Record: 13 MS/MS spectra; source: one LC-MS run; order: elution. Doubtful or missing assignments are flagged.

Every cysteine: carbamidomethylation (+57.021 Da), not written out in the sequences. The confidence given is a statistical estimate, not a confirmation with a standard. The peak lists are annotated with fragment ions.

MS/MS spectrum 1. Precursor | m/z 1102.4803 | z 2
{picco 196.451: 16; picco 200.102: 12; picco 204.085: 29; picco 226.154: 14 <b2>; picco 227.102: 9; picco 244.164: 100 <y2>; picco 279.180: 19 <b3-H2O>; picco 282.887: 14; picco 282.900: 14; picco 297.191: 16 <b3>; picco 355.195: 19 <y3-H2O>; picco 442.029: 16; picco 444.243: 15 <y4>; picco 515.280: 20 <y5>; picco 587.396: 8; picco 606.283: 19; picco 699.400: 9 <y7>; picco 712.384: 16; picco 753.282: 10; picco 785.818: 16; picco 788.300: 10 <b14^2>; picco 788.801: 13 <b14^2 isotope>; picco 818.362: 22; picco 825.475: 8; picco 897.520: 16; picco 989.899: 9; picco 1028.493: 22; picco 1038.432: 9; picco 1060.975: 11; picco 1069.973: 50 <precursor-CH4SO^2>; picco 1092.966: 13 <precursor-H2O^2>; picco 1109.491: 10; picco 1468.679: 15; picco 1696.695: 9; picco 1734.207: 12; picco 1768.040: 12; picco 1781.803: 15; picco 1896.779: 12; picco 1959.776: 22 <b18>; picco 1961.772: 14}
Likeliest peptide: KPAPEEEM[Oxidation]DDCDAALAAEPK picked at isotope +1
Conf.: probable
Formula: C90H143N23O37S2; Monoisotopic mass: 2201.9457 Da; Backbone bonds with an ion: 7 of 19; Source protein: Eukaryotic translation elongation factor 1 gamma (EEF1G, A0A671VRW6); Location: 268-287

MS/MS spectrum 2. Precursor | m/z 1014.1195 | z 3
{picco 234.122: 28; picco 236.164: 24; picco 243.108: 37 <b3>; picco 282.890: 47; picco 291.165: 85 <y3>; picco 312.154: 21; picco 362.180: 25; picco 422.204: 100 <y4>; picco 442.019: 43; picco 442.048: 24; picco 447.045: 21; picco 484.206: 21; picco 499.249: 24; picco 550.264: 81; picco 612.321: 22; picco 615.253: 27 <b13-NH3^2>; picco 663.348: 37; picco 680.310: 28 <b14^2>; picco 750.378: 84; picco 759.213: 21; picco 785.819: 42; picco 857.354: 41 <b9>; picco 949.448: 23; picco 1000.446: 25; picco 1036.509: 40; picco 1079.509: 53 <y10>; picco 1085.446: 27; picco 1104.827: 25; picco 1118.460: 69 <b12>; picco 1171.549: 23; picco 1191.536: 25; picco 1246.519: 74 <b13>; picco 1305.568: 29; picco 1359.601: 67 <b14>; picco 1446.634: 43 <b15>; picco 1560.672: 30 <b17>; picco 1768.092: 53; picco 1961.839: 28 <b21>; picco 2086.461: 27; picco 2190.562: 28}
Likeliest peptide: GANFGGTDHGGFQISGGSGEQGDRSIQ[Deamidated]MSGK
Conf.: outside chance
Alternatives: GANFGGTDHGGFQISGGSGEQ[Deamidated]GDRSIQMSGK (outside chance); GANFGGTDHGGFQISGGSGEQGDRSIQMSGK picked at isotope +1 (outside chance)
A deamidated peptide is hard to tell from a heavier isotope of the unmodified one.
Source protein: AHNAK nucleoprotein (AHNAK, A0A671VWS5); Location: 211-241

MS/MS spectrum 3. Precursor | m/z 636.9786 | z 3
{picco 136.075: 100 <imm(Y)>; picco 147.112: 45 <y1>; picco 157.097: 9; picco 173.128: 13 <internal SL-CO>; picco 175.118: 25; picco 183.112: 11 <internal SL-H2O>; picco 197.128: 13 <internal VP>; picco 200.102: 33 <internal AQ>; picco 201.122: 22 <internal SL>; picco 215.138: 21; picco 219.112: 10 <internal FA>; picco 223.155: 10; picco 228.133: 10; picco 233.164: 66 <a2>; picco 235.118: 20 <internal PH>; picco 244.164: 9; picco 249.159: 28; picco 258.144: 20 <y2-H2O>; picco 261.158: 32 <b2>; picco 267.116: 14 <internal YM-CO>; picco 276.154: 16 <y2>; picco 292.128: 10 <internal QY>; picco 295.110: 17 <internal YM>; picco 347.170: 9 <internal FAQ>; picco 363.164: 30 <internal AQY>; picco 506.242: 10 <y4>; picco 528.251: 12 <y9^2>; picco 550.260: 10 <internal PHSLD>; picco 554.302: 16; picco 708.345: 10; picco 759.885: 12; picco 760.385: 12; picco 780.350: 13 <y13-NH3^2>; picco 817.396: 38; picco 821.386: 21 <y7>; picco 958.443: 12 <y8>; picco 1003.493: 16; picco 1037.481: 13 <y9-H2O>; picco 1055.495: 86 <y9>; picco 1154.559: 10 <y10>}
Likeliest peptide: IFAQYMVPHSLDTEEK picked at isotope +1
Conf.: secure
Formula: C86H130N20O27S; Monoisotopic mass: 1906.9135 Da; Backbone bonds with an ion: 8 of 15; Source protein: PDS5 cohesin associated factor A (PDS5A, A0A671TFZ7); Location: 460-475

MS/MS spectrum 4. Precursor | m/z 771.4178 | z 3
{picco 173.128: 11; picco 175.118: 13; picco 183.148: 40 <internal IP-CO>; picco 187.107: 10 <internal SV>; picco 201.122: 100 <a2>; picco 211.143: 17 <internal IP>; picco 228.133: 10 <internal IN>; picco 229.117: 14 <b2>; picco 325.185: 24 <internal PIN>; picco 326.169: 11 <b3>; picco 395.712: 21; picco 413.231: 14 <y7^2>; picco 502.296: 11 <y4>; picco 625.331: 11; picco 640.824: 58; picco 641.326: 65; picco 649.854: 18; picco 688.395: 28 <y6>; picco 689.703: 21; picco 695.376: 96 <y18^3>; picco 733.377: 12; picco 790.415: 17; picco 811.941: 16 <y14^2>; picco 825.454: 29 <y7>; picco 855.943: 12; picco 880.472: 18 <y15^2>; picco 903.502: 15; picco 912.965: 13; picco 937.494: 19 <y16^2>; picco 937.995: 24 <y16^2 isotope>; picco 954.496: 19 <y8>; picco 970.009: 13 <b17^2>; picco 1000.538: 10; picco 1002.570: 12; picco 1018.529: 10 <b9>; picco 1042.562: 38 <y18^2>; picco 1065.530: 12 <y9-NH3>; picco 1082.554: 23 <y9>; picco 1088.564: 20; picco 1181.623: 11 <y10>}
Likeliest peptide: DIPINHSLQLVQEHSVQNLK
Conf.: secure
Formula: C101H166N30O32; Monoisotopic mass: 2311.2284 Da; Backbone bonds with an ion: 13 of 19

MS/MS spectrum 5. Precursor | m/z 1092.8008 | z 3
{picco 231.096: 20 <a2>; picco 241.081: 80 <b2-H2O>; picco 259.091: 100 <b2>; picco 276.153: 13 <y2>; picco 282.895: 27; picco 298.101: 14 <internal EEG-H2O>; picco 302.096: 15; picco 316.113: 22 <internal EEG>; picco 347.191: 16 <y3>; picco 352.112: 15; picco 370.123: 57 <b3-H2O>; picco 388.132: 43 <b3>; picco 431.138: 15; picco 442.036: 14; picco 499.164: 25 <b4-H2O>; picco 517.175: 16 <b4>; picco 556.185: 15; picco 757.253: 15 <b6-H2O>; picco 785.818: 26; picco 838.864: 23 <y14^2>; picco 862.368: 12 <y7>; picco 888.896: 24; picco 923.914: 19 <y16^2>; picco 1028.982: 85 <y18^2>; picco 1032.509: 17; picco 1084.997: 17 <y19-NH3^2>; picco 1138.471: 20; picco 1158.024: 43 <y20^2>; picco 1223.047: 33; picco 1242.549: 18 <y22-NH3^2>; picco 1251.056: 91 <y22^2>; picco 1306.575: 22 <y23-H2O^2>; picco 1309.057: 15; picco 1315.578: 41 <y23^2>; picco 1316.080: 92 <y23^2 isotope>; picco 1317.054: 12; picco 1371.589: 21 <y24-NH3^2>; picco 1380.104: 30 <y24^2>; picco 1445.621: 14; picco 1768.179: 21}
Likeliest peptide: EEEEEEGEEEPLAVEERAAEEEEEQAEK picked at isotope +1
Conf.: probable
Formula: C132H203N33O64; Monoisotopic mass: 3274.3645 Da; Backbone bonds with an ion: 12 of 27; Source protein: Trichohyalin-like (LOC115580185, A0A671TIU8)

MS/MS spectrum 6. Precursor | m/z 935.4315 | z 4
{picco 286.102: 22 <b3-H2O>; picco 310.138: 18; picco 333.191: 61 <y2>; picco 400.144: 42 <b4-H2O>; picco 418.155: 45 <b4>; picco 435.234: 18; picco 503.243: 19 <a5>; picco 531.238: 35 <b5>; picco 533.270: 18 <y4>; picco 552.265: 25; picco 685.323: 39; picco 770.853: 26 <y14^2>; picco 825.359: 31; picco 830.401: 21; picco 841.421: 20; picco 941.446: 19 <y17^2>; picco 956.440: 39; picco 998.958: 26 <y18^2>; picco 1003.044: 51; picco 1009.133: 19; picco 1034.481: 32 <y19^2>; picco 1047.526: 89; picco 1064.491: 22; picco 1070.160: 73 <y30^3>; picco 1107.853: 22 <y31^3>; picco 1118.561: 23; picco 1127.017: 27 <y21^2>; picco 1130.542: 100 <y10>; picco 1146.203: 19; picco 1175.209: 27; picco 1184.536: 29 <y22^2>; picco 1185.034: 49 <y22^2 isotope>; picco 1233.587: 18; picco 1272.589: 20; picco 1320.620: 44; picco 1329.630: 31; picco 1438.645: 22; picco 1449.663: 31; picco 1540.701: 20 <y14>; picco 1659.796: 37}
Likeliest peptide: DTSNIGQERVDGVN[Deamidated]GQADDLIESGHPENASVAEWK
Conf.: probable
Formula: C155H240N46O62; Monoisotopic mass: 3737.7041 Da; Backbone bonds with an ion: 11 of 34; Source protein: Spectrin beta chain (SPTBN2, A0A671YL46); Location: 1748-1782

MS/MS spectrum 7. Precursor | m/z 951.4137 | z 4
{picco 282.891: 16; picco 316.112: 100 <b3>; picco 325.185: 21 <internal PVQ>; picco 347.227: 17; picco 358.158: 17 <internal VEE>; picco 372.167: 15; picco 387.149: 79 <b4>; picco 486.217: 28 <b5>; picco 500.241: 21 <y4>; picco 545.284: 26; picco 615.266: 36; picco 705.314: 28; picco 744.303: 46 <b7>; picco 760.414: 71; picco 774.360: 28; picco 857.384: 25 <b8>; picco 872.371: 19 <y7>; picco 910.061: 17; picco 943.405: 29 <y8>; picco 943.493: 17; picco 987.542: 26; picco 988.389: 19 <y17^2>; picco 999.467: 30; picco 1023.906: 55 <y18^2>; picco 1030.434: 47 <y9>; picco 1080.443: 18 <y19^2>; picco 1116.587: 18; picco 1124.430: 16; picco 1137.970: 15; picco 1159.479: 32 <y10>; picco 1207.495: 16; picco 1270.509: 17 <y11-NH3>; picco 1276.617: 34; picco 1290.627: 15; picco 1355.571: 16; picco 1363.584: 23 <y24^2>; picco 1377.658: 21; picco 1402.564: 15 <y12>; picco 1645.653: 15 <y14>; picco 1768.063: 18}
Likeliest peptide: DEAAVEEIMSPVQQNIANSEDQDQESAQEDESHK picked at isotope +2
Conf.: probable
Alternatives: DEAAVEEIMSPVQQN[Deamidated]IANSEDQDQESAQEDESHK picked at isotope +1 (outside chance)
A deamidated peptide is hard to tell from a heavier isotope of the unmodified one.
Formula: C152H238N44O68S; Monoisotopic mass: 3799.6239 Da; Backbone bonds with an ion: 16 of 33; Source protein: Uncharacterized LOC115591284 (LOC115591284, A0A671UTC1); Location: 1968-2001

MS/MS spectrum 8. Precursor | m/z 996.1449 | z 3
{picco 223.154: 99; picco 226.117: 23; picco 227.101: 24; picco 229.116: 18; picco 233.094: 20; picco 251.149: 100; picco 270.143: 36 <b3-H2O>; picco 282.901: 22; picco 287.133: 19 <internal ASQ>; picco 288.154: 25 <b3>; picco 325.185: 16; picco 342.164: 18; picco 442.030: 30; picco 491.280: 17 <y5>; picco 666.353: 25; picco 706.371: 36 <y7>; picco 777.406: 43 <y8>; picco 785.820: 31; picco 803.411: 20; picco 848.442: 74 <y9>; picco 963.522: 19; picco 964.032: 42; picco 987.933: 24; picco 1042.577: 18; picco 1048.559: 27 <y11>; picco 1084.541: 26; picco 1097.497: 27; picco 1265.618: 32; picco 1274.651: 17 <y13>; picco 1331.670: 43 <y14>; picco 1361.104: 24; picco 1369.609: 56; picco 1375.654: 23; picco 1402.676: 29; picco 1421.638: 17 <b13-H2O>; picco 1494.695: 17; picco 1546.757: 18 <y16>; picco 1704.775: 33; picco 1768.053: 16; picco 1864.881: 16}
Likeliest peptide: STVMTPMFVETQSSQGPESLAASQSGSIK picked at isotope +1
Conf.: probable
Formula: C125H205N33O47S2; Monoisotopic mass: 2984.4107 Da; Backbone bonds with an ion: 9 of 28; Source protein: DNA-dependent protein kinase catalytic subunit (PRKDC, A0A671UDM0); Location: 2558-2586

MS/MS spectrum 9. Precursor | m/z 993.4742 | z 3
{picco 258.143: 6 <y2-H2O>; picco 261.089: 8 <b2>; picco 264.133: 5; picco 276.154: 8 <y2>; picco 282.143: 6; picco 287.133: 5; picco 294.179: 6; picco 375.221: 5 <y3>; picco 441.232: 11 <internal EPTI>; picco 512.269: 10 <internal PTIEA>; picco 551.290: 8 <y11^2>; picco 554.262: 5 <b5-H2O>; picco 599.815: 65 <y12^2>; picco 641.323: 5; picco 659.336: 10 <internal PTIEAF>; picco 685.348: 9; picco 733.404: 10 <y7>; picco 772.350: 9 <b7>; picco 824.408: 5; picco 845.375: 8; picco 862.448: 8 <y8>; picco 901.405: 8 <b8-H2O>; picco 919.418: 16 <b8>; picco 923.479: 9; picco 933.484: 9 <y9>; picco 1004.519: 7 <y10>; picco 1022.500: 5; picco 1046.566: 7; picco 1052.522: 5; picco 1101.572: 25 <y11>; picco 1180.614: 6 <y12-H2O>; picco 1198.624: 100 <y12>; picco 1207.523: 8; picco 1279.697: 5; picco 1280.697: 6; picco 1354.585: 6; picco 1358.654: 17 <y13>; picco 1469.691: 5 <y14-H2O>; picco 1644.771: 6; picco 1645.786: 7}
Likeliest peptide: MEPTIEAFP[Oxidation]TTVSAQ[Deamidated]CPPAAEGTSLVEK
Conf.: probable
Formula: C128H204N30O47S2; Monoisotopic mass: 2977.3937 Da; Backbone bonds with an ion: 12 of 27; Source protein: Fetuin B (LOC115591718, A0A671VS13); Location: 553-580

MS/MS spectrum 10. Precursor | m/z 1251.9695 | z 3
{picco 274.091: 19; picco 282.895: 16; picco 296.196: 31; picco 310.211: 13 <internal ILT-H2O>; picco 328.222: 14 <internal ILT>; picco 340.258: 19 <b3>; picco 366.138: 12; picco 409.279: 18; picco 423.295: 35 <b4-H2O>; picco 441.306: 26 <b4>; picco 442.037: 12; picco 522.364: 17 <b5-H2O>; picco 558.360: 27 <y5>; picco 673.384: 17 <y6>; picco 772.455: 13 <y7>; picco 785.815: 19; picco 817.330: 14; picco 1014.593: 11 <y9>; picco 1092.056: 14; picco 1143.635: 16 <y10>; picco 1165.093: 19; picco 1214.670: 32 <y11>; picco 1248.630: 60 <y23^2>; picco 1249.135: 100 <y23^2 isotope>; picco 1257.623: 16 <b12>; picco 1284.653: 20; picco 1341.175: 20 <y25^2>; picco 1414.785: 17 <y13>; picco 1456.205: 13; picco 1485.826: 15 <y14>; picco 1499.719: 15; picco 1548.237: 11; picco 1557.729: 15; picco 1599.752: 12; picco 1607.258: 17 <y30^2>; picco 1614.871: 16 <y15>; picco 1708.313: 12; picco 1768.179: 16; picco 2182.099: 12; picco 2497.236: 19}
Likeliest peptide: IILTVTDSNDNAPAFTQSSYEATVAENKVDAQIVK picked at isotope +1
Conf.: favoured
Alternatives: IILTVTDSNDNAPAFTQ[Deamidated]SSYEATVAENKVDAQIVK (outside chance)
A deamidated peptide is hard to tell from a heavier isotope of the unmodified one.
Source protein: Cadherin-1 (CDH1, A0A0E3DBY0); Location: 384-418

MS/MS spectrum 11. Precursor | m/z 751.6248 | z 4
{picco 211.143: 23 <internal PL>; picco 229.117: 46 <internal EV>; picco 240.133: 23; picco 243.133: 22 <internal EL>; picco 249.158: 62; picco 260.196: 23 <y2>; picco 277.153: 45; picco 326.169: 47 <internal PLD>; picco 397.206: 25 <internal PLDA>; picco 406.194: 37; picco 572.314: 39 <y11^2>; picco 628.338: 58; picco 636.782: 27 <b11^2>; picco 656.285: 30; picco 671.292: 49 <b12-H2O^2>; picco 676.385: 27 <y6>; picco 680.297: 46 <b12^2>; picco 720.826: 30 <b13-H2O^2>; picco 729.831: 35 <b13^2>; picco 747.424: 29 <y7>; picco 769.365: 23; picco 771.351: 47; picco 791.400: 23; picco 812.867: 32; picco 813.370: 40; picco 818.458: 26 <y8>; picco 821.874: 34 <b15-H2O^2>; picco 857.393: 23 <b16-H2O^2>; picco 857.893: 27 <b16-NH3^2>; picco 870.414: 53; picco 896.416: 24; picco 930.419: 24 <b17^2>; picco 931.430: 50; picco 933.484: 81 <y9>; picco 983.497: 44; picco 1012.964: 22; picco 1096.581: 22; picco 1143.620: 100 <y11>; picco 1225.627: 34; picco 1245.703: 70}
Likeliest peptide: MMSAHRGEVLCSVTTAQPLDAASLSELK picked at isotope +1
Conf.: probable
Formula: C125H212N36O43S3; Monoisotopic mass: 3001.4671 Da; Backbone bonds with an ion: 9 of 27

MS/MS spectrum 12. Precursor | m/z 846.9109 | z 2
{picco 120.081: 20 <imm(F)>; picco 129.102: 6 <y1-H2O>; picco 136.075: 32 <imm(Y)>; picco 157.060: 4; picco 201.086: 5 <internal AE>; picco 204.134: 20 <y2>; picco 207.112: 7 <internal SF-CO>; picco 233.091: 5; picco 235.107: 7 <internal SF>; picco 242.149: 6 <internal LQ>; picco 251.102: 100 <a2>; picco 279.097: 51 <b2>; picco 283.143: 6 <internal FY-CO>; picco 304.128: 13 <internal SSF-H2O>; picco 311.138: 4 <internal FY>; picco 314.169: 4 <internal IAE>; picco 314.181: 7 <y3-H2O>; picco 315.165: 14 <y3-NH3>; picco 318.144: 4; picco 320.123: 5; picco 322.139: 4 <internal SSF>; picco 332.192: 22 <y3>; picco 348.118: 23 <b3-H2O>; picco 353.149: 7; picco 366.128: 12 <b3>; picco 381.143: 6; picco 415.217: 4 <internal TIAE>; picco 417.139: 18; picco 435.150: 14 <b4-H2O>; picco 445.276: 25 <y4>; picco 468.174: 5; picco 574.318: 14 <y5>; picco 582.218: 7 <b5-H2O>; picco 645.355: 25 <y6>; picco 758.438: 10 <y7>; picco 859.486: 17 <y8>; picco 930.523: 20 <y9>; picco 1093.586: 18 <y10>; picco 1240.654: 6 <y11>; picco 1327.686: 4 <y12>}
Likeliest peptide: DYSSFYATIAELQGK
Conf.: favoured

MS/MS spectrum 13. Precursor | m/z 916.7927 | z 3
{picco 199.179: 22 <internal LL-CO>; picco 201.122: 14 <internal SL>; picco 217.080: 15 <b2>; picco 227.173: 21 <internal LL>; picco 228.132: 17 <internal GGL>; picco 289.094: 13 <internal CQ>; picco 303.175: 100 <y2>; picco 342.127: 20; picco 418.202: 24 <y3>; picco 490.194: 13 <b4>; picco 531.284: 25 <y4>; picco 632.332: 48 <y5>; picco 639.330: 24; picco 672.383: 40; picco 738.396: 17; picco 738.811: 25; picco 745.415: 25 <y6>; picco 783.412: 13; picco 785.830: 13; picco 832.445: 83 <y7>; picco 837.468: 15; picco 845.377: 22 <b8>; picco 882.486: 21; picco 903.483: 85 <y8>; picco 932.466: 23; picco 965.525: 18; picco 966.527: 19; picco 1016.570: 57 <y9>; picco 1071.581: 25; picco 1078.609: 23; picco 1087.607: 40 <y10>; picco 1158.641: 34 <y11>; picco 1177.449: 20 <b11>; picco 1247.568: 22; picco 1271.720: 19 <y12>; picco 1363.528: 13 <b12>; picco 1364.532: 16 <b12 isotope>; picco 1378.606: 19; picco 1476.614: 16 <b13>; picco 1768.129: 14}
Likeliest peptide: TDICQGGLGDCWLLAAIASLTLDQR picked at isotope +1
Conf.: secure
Formula: C117H191N33O39S2; Monoisotopic mass: 2746.3418 Da; Backbone bonds with an ion: 16 of 24; Source protein: calpain-2 (LOC115597148, A0A671YQ70); Location: 95-119

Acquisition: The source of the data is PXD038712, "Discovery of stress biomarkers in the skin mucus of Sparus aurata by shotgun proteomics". Source organism: Sparus aurata. Experimental condition: material: skin mucus; treatment: hypoxia. The protein sample was treated with trypsin for digestion. Mass spectrometer used: Q Exactive.